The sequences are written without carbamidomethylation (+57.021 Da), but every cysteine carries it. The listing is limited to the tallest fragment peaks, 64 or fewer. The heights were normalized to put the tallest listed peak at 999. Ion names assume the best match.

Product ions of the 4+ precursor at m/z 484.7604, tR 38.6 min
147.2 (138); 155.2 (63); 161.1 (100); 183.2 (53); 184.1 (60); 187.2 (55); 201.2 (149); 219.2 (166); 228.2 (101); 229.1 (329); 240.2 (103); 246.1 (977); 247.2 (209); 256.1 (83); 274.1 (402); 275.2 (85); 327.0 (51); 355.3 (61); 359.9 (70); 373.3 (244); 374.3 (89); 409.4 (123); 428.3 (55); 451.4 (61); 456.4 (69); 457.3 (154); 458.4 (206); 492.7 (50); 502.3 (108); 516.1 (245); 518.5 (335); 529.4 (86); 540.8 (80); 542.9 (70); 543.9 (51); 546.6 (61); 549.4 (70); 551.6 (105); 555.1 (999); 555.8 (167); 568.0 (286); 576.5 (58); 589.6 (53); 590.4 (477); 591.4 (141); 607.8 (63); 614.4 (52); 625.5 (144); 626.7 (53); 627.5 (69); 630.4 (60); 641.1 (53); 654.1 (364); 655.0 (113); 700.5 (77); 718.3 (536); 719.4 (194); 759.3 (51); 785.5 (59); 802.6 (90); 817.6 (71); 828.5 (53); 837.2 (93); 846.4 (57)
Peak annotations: y1 147.2, y5 590.4, y6^2 359.9, y7 817.6, y7^2 409.4, y9^2 518.5, y10^2 568.0, y11^2 625.5, y12^2 654.1, y15^3 555.1, b2 274.1, b3 373.3, b4 502.3, b5 630.4, b8^2 451.4, y2-H2O 228.2, y4-H2O 457.3, y4-NH3 458.4, y6-H2O 700.5, b2-H2O 256.1, b3-H2O 355.3, b7-NH3 785.5, y2 or a2 246.1, y13^2 or y6 718.3, b3 M+1 374.3, y5 M+1 591.4
What it could be: {"CLVEKGDVAFVKDQTVK": "confident"}
Modifications: only the fixed ones
Theoretical neutral mass: 1935.0135 Da
Matched intensity: 64%
Bonds covered: 11 of 16
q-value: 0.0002
Residues the ladder does not order: C1-L2, A9-F10, D13-V16

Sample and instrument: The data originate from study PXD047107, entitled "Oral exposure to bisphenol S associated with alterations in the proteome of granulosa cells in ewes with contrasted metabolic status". The sample derives from Ovis aries. Experimental condition: strain: Ile-de-France; material: granulosa cells from preovulatory follicles; fraction: gel band 1. The protease here was trypsin. MS instrument: LTQ Orbitrap Velos. Fragment m/z values are accurate only to about 0.5.